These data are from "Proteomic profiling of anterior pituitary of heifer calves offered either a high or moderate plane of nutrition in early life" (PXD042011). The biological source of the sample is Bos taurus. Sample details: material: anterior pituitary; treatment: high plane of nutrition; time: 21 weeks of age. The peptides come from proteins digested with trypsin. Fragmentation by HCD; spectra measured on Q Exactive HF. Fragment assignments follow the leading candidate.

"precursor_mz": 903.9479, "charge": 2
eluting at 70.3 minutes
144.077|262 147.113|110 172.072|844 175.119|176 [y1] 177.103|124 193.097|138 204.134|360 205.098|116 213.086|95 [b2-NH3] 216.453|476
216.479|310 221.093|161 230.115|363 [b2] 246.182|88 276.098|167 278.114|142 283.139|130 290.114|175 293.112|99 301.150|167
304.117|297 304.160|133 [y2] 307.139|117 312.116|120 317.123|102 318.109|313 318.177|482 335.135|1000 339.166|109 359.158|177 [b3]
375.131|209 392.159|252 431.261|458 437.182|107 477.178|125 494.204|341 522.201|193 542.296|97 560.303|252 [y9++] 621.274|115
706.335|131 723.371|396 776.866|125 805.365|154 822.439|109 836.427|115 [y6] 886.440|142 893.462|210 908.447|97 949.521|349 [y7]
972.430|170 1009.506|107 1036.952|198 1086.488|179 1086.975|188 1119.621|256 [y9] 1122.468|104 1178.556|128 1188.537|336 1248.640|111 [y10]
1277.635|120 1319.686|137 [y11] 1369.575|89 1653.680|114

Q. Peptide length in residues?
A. Number of residues: 15.

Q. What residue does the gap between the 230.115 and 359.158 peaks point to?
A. Taking the difference yields 129.043, in agreement with glutamate (E), residue mass 129.043.

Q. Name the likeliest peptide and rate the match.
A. TQEEAEGILQQYIER (near certain)

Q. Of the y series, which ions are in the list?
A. y1, y2, y6, y7, y9, y10 and y11.

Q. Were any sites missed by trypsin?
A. The peptide contains none.

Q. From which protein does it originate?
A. LIM and calponin homology domains 1 (LIMCH1, A0A3Q1MRR5), residues 979 to 993.